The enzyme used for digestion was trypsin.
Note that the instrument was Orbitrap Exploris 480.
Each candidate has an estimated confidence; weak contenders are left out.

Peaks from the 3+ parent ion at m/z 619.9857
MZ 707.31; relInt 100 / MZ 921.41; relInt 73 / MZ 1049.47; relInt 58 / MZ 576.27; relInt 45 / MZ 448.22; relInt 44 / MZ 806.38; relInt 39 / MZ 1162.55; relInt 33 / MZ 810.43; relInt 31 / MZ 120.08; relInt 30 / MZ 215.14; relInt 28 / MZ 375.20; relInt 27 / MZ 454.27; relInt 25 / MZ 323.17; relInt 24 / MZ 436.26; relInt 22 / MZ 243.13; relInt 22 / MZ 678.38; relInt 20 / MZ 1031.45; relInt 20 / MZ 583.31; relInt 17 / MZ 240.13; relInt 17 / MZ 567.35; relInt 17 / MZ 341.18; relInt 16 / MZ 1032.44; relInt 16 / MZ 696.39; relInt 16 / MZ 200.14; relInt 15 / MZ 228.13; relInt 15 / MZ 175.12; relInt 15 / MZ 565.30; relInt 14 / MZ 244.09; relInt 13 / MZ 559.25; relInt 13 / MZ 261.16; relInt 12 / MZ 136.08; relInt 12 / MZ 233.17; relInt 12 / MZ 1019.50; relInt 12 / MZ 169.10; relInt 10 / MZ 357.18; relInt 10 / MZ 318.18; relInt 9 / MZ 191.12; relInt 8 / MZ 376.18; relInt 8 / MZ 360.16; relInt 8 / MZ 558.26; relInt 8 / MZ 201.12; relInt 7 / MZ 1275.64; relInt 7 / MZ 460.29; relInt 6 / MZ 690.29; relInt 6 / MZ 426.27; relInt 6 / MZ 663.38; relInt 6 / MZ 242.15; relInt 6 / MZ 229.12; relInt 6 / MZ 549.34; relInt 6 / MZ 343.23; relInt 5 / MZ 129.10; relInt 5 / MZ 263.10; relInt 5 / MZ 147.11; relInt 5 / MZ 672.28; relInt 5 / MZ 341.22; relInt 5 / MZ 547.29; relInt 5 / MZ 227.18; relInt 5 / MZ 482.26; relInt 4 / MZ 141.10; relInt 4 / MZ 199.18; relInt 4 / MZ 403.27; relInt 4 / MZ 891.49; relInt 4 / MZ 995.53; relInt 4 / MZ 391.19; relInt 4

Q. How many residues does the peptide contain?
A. 17 residues in total.

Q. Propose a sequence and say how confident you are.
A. IEPAATIIQDVMQGSER (prob. 99%)

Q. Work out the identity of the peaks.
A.
ion	m/z
y1+	175.12
y3+	391.19
y4+	448.22
y5+	576.27
y6+	707.31
y7+	806.38
y8+	921.41
y9+	1049.47
y10+	1162.55
y11+	1275.64
b2+	243.13
b5+	482.26
b6+	583.31
b7+	696.39
y5-H2O+	558.26
y5-NH3+	559.25
y6-NH3+	690.29
y9-H2O+	1031.45
y9-NH3+	1032.44
b6-H2O+	565.30
b7-H2O+	678.38
a2+	215.14
a5+	454.27
int PA-CO	141.10
int PA	169.10
int II-CO	199.18
int II	227.18
int PAA	240.13
int IQ	242.15
int QD	244.09
int PAAT	341.18
int IQD	357.18
int PAATII	567.35

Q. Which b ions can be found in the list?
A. b2, b5, b6 and b7.